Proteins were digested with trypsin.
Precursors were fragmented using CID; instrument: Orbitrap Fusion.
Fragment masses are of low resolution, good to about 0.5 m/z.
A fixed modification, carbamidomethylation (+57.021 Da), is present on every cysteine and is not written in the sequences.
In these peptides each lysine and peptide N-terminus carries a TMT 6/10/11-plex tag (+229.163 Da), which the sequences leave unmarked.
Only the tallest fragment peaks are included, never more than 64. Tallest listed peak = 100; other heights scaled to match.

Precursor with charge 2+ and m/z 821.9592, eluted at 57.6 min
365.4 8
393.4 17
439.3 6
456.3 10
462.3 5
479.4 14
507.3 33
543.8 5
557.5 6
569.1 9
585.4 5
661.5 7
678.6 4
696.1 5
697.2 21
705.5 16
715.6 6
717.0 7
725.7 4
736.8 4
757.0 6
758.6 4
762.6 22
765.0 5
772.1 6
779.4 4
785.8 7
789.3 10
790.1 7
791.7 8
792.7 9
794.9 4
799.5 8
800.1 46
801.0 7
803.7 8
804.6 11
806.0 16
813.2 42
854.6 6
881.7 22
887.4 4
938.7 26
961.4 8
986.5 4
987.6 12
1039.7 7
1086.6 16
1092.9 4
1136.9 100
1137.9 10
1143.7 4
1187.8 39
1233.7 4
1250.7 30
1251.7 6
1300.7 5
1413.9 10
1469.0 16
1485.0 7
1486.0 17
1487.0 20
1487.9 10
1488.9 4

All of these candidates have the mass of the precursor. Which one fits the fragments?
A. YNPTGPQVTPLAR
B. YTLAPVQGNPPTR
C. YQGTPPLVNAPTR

A, sequence YNPTGPQVTPLAR. The matched b and y ions number 16 for A, 4 for B and 4 for C.

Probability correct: 0.99
Fragment ions:
y4+: 456.3
y5+: 557.5
y8+: 881.7
y9+: 938.7
y10+: 1039.7
y11+: 1136.9
y11++: 569.1
y12+: 1250.7
b1+: 393.4
b2+: 507.3
b4+: 705.5
b5+: 762.6
b7+: 987.6
b8+: 1086.6
b9+: 1187.8
b12+: 1469.0
y4-NH3+: 439.3
y12-NH3+: 1233.7
a1+: 365.4
a2+: 479.4
parent-H2O++: 813.2
y11+ isotope: 1137.9
y12+ isotope: 1251.7